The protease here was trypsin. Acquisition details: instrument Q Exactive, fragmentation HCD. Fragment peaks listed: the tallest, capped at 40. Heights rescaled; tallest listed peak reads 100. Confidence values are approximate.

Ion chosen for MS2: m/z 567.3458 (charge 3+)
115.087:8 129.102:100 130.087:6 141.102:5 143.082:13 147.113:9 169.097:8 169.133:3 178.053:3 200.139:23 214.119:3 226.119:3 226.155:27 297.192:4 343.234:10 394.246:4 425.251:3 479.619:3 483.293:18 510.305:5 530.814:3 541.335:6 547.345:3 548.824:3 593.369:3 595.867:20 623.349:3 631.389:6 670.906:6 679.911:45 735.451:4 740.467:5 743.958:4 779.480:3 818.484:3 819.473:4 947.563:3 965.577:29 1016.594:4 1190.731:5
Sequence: AAAKPAPKPQAKPTPVK
How sure: confident, 99%
Monoisotopic mass: 1699.0145 Da
Explained intensity: 93%
Bonds covered: 11 of 16
Precursor neutral mass: 1699.016 Da
Residues whose order the peaks leave open: P9-Q10, A11-K12, P13-T14, P15-V16
Marked peaks: a2 (115.09) | y1-H2O (129.10) | y1-NH3 (130.09) | int PA-CO (141.10) | b2 (143.08) | y1 (147.11) | int PA (169.10) | int AK (200.14) | b3 (214.12) | int PQ (226.12) | int KP (226.16) | int AKP (297.19) | y3 (343.23) | int KPAP (394.25) | int KPQA (425.25) | y9^2 (483.29) | b6 (510.31) | y5 (541.34) | y10^2 (547.35) | y11^2 (595.87) | int PQAKPT (623.35) | y12^2 (631.39) | y13-H2O^2 (670.91) | y13^2 (679.91) | b8 (735.45) | y7 (740.47) | y14^2 (743.96) | y15^2 (779.48) | y9-H2O (947.56) | y9 (965.58) | y11 (1190.73)